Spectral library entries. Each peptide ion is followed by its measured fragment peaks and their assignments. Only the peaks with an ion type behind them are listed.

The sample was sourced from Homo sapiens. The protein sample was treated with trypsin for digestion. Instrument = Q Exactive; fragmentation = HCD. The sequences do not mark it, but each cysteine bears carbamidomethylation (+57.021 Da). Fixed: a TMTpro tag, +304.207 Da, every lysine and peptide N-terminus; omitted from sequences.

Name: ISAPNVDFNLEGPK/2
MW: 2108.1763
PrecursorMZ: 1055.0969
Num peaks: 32
120.081 6 immonium F
212.103 16 PN internal
305.214 51 tag ion
311.171 11 PNV internal
390.303 49 a1
418.298 87 b1
426.198 25 PNVD internal
451.320 23 y1
477.336 5 a2
487.320 10 b2-H2O
505.330 74 b2
530.362 5 y2-H2O
548.373 83 y2
558.357 20 b3-H2O
573.266 5 PNVDF internal
576.367 75 b3
605.394 100 y3
687.310 8 PNVDFN internal
716.425 12 y4-H2O
734.437 27 y4
787.463 20 b5
847.520 16 y5
858.537 6 a6
886.532 12 b6
961.563 9 y6
1001.559 22 b7
1108.635 12 y7
1148.630 5 b8
1223.660 7 y8
1262.671 10 b9
1504.801 5 b11
1533.825 8 y11
Match confidence: 0.99

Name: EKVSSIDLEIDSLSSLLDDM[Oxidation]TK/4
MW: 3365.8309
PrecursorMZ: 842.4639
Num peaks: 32
102.055 6 immonium E
173.128 8 SI-CO internal
201.123 10 SI internal
229.118 9 ID internal
243.134 5 LE internal
298.139 8 SID-H2O internal
305.214 7 tag ion
316.150 4 SID internal
433.783 5 b2^2
451.320 34 y1
483.317 12 b3^2
526.833 10 b4^2
534.357 5 y2-H2O
552.368 27 y2
561.343 5 b5-H2O^2
570.349 14 b5^2
626.891 18 b6^2
635.405 11 y3-CH4SO
684.404 90 b7^2
699.402 7 y3
740.947 37 b8^2
750.431 9 y4-CH4SO
805.468 100 b9^2
814.429 9 y4
862.010 16 b10^2
865.458 19 y5-CH4SO
919.523 27 b11^2
929.456 17 y5
954.034 23 b12-H2O^2
963.039 11 b12^2
978.543 9 y21^3
1042.540 7 y6
Match confidence: 0.99